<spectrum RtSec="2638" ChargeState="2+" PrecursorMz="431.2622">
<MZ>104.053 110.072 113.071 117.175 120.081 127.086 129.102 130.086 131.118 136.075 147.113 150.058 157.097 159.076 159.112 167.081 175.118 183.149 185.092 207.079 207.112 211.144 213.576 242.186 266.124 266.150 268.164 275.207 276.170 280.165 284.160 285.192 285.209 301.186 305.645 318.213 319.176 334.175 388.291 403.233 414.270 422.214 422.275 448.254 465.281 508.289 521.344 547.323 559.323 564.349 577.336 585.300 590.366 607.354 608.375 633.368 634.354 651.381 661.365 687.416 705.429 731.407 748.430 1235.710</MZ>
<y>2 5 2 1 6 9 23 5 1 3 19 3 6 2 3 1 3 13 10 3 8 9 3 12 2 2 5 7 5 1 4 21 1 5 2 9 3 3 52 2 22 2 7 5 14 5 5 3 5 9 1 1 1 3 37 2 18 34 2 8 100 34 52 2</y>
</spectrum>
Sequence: LPSVFK[Carbamyl]K (fairly confident, 90%)
Elemental formula: C41H68N10O10
Error: -2.5 ppm
Bond coverage: 6 of 6
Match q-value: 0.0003
Protein match: 3-ketoacyl-CoA thiolase, mitochondrial (Acaa2, Q8BWT1)
Residues: 235-241
Taxon: Mus musculus
Precursor neutral mass: 860.510 Da
Fragment annotation:
120.081	F immonium
129.102	y1-H2O
130.086	y1-NH3
147.113	y1
183.149	a2
211.144	b2
266.150	internal PSV-H2O
280.165	b3-H2O
284.160	internal PSV
301.186	y2-NH3
318.213	y2
334.175	internal SVF
448.254	y3-NH3
465.281	y3
547.323	y4-NH3
564.349	y4
633.368	y5-H2O
634.354	y5-NH3
651.381	y5
731.407	y6-NH3
748.430	y6

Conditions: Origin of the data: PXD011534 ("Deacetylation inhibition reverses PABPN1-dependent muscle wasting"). Origin (species): Mus musculus. The study asks how reduced PABPN1 levels cause muscle wasting by comparing proteome and acetylome of mouse muscles expressing shRNA against PABPN1 with control muscles. Acetylated peptides were enriched with anti-acetyl-lysine beads and analysed alongside total proteomes. Muscle protein reduced (DTT), alkylated (IAA), trypsin-digested; acetyl-lysine peptides enriched with PTMScan immunoaffinity beads, C18 cleanup; one-hour gradient on Q Exactive HF, technical duplicates. Recorded for this sample: genotype: PABPN1 knockdown (shRNA); extract: acetyl-lysine peptide enrichment. The digest was prepared with trypsin.